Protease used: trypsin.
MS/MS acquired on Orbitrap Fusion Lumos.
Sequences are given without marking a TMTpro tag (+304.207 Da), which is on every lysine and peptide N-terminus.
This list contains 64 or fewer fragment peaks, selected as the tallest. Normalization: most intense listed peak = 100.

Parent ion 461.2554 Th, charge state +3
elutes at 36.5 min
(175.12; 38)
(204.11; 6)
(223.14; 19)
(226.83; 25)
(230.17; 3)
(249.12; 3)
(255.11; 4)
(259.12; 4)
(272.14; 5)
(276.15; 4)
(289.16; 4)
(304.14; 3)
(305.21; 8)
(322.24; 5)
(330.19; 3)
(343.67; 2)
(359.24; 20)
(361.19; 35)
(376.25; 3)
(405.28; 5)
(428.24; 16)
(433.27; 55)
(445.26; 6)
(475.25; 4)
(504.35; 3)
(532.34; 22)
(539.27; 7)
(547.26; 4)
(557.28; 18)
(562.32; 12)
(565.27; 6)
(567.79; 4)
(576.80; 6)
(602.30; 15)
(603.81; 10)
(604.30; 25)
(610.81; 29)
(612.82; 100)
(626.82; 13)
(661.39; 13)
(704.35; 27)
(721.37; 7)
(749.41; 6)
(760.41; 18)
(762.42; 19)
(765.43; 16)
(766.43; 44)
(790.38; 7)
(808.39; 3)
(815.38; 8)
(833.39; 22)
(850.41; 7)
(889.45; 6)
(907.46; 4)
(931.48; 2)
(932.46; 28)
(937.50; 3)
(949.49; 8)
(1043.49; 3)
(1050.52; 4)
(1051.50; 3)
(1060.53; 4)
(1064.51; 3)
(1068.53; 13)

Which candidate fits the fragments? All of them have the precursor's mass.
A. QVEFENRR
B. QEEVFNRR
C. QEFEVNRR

Option: A; peptide: QVEFENRR.

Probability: 0.98
Peak assignments: {"y1": 175.12, "y3++": 223.14, "whole tag": 305.21, "y5++": 361.19, "a1": 405.28, "y3-NH3": 428.24, "b1": 433.27, "y3": 445.26, "y7++": 475.25, "a2": 504.35, "b2": 532.34, "internal-FENR": 547.26, "y4-NH3": 557.28, "b3": 661.39, "y5-NH3": 704.35, "y5": 721.37, "y6-NH3": 833.39, "y6": 850.41, "y7-H2O": 931.48, "y7-NH3": 932.46, "b5": 937.50, "y7": 949.49}